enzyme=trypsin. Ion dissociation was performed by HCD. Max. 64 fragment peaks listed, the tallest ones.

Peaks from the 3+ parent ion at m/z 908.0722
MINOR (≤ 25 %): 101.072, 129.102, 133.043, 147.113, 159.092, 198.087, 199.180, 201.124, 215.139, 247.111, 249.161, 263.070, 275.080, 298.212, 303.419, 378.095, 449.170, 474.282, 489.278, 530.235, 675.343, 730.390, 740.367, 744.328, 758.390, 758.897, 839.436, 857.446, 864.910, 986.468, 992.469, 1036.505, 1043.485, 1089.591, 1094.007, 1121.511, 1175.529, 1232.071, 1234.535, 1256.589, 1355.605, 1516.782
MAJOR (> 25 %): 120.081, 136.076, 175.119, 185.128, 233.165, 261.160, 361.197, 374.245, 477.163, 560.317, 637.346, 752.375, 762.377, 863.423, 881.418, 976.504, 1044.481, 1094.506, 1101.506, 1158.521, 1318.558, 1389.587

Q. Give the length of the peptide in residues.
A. Its length is 24 residues.

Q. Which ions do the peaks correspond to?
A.
101.072	immonium Q
120.081	immonium F
133.043	immonium C(cam)
136.076	immonium Y
159.092	immonium W
175.119	y1
247.111	internal VM[+15.9949]
263.070	internal M[+15.9949]D
275.080	internal C[+57.0215]GG
361.197	y2
378.095	internal M[+15.9949]DD
474.282	y3
477.163	internal VM[+15.9949]DD
530.235	b6-H2O
637.346	y4
730.390	a8
740.367	b8-H2O
752.375	y5
758.390	b8
839.436	b9-H2O
857.446	b9
881.418	y6
986.468	b10-H2O
1044.481	y7
1101.506	y8
1158.521	y9
1234.535	b12
1318.558	y10
1389.587	y11

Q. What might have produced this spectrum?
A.
1. FGQGTGPIVM[+15.9949]DDVAC[+57.0215]GGYEDYLWR - 0.99

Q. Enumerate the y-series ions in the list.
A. y1, y2, y3, y4, y5, y6, y7, y8, y9, y10 and y11.

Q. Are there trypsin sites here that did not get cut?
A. No.